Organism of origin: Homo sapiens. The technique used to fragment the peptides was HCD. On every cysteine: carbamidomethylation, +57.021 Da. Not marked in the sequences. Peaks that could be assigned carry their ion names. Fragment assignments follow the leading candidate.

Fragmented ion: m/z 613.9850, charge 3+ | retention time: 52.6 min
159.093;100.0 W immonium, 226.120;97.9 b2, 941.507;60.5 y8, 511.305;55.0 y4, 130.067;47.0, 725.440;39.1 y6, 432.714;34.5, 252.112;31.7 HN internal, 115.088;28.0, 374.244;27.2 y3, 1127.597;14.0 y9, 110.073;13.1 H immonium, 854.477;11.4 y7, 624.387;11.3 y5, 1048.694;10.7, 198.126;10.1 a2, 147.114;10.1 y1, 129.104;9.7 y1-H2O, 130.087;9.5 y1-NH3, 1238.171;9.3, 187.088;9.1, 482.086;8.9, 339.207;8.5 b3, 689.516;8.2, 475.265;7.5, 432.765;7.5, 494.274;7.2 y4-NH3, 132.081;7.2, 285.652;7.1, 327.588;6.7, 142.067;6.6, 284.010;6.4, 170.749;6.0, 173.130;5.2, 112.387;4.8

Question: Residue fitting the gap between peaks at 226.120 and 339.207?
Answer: Delta = 113.087; match: leucine or isoleucine (L/I) (residue mass 113.084).

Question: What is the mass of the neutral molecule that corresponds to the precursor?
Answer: Neutral mass: 1838.933 Da; formula: (m/z − 1.00728) × 3.

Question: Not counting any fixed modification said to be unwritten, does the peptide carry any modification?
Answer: None.

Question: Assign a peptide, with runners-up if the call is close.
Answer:
1. PQIGSTEWSETLHNLK, probability 99%

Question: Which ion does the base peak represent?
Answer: m/z 159.093, ion W immonium, the immonium ion of tryptophan.

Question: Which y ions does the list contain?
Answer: y1, y3, y4, y5, y6, y7, y8 and y9.

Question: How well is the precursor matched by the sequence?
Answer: Compared with the calculated m/z (613.9794), the error amounts to +9.2 ppm.